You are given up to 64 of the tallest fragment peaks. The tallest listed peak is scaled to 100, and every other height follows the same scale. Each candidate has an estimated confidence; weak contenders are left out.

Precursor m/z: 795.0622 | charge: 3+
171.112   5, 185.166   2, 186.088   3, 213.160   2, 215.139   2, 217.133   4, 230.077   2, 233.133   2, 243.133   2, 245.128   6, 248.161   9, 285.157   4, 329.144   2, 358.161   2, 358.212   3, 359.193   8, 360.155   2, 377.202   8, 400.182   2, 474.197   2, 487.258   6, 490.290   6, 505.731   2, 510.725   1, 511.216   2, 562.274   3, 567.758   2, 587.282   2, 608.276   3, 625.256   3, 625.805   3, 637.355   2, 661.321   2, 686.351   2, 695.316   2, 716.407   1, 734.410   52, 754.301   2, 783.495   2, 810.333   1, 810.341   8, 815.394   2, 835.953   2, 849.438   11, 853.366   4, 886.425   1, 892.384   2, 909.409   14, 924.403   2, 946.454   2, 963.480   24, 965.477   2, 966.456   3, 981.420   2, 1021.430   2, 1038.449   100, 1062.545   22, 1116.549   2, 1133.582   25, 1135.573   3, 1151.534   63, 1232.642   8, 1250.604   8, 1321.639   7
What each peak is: 248.161: y2+ +TK, 377.202: y3+ +E, 490.290: y4+ +I, 637.355: y5+ +F, 734.410: y6+ +P, 849.438: y7+ +D, 963.480: y8+ +N, 1062.545: y9+ +V, 1133.582: y10+ +A, 1232.642: y11+ +V, 186.088: b2+ +NA, 285.157: b3+ +V, 608.276: b5+ +EH[Carbamidomethyl], 695.316: b6+ +S, 810.341: b7+ +D, 909.409: b8+ +V, 1038.449: b9+ +E, 1151.534: b10+ +I, 1250.604: b11+ +V, 625.805: b11++, 1321.639: b12+ +A, 661.321: b12++, 359.193: y3-H2O+, 716.407: y6-H2O+, 946.454: y8-NH3+, 1116.549: y10-NH3+, 892.384: b8-NH3+, 1021.430: b9-NH3+, 510.725: b9-H2O++, 511.216: b9-NH3++, 567.758: b10-NH3++, 171.112: int AV, 185.166: int IV-CO, 213.160: int IV, 215.139: int EI-CO, 217.133: int PF-CO, 230.077: int ND, 243.133: int EI, 245.128: int PF, 329.144: int VND, 358.212: int PFI, 360.155: int DPF, 400.182: int AVND, 474.197: int NDPF, 487.258: int PFIE
Call: NAVEH[Carbamidomethyl]SDVEIVAVNDPFIETK (60%); NAVE[Carbamidomethyl]HSDVEIVAVNDPFIETK (15%)
The peaks do not settle the modification site.
Precursor neutral mass: 2382.165 Da

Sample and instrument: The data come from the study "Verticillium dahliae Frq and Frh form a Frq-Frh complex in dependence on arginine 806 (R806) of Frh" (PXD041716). The sample was taken from Verticillium dahliae JR2. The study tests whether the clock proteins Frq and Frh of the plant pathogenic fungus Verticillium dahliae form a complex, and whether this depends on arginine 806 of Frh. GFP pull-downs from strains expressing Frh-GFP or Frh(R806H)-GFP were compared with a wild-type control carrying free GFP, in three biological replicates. Conditions of this sample: strain: JR2; material: mycelium; medium: simulated xylem medium; time: 2 days; extract: GFP pull-down eluate. enzyme=trypsin. The peptides were measured on Q Exactive HF. Fragment peaks have been charge-reduced to 1+ wherever their charge could be determined.